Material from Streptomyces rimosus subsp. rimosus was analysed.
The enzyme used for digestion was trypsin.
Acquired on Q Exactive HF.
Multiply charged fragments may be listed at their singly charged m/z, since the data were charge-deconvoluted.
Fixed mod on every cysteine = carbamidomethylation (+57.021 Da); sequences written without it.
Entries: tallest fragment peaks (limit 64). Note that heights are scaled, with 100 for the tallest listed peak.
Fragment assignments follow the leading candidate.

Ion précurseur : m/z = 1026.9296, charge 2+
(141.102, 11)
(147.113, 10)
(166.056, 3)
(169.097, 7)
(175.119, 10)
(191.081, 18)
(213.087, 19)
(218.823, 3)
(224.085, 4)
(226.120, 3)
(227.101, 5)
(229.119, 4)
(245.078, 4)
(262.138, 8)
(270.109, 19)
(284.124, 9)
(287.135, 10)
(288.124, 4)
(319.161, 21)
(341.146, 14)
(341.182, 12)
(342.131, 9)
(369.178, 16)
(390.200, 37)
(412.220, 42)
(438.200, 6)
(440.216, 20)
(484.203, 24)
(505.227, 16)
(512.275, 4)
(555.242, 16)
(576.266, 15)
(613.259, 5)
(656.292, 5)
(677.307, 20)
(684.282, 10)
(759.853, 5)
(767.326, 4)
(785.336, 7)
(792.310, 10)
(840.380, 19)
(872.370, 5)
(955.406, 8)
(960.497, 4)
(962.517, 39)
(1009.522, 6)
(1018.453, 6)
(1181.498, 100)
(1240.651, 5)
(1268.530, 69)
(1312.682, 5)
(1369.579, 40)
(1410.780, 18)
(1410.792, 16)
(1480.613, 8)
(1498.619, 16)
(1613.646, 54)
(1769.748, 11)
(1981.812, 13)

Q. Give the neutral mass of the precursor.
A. By the relation M = (m/z − 1.00728) × 2, M is 2051.845 Da.

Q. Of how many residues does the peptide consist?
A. 20 residues in total.

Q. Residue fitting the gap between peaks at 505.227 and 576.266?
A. Peak-to-peak difference 71.039; matches alanine (A), residue mass 71.037.

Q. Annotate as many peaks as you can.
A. 147.11 y1+; 262.14 y2+; 319.16 y3+; 390.20 y4+; 505.23 y5+; 576.27 y6+; 677.31 y7+; 840.38 y8+; 955.41 y9+; 1181.50 y11+; 1268.53 y12+; 1369.58 y13+; 1498.62 y14+; 1613.65 y15+; 1769.75 y17+; 1981.81 y19+; 169.10 b2+; 284.12 b3+; 341.15 b4+; 440.22 b5+; 555.24 b6+; 684.28 b7+; 785.34 b8+; 872.37 b9+; 1480.61 y14-H2O+; 767.33 b8-H2O+; 141.10 a2+; 412.22 a5+; 656.29 a7+; 213.09 internal PD; 227.10 internal PE; 245.08 internal DE; 270.11 internal PDG; 342.13 internal PED; 369.18 internal PDGV; 484.20 internal PDGVD

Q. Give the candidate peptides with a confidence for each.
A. {"APDGVDETSPEDYTADAGDK": "99%"}

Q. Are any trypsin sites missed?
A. Zero.

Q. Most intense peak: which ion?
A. The ion y11+ accounts for m/z 1181.498: the last 11 residues (PEDYTADAGDK), charge 1+.

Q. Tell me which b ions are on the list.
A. b2, b3, b4, b5, b6, b7, b8 and b9.

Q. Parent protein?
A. Symporter YodF (yodF1, A0ABY3Z0M9), residues 508 to 527.